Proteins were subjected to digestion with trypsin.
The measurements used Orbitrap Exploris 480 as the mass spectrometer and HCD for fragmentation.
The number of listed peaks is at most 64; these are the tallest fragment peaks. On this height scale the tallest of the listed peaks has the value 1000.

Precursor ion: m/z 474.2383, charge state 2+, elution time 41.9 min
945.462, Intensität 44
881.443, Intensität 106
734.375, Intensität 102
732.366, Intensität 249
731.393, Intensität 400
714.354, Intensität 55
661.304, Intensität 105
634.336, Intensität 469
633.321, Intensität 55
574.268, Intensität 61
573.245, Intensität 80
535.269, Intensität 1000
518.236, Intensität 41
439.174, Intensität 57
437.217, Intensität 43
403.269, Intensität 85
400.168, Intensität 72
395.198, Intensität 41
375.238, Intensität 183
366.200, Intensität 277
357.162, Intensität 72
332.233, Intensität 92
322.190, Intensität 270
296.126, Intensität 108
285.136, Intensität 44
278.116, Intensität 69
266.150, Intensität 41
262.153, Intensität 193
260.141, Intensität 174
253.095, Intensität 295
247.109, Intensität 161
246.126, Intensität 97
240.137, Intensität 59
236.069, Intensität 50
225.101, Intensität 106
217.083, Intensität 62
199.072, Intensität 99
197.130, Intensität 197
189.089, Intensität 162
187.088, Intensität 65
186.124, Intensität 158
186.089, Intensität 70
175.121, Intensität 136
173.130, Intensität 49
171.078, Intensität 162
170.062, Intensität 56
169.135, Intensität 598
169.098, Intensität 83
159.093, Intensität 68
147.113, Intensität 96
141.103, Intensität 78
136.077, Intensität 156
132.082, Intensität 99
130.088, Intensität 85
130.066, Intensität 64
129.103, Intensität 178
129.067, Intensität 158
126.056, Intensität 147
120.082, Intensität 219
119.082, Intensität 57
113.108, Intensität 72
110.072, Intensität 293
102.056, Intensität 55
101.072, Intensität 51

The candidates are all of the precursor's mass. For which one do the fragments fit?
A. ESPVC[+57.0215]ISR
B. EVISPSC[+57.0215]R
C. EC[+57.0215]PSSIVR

A; ESPVC[+57.0215]ISR. The b and y ions that match come to 9 for A, 1 for B and 1 for C.

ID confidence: very high, 99%
Peak labels:
y4 535.27
y5 634.34
y6 731.39
y6²⁺ 366.20
y2 262.15
y3 375.24
a2 189.09
y1 175.12
b3-H2O 296.13
b2-H2O 199.07
b5 573.25
int. PVC[+57.0215] 357.16
b2 217.08
a1 102.06
b4-H2O 395.20